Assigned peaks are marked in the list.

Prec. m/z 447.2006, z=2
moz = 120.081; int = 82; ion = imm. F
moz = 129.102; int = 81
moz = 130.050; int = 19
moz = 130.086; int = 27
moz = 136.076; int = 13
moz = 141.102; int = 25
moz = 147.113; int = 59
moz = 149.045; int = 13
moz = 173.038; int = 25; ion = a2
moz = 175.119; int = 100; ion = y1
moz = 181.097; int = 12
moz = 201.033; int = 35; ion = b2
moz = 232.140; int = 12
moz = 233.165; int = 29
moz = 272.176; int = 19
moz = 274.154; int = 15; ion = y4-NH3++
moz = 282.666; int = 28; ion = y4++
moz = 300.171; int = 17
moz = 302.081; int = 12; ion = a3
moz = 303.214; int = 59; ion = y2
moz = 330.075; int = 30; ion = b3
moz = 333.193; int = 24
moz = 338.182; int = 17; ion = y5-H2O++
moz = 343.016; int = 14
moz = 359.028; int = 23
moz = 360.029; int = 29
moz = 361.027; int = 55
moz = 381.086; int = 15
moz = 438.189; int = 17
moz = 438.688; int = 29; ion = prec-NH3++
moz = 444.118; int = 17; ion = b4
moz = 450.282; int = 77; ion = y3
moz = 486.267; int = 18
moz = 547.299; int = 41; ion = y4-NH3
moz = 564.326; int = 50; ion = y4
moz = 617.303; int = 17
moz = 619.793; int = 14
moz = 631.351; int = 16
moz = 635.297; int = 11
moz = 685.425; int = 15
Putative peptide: C(pyrocam)GENFKR (moderate)
Neutral mass: 892.387 Da

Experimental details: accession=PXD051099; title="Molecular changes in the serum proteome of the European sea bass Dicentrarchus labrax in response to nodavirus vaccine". Derived from Dicentrarchus labrax. The sample: material: blood serum. The peptides result from digestion with trypsin. Run on Orbitrap Exploris 480.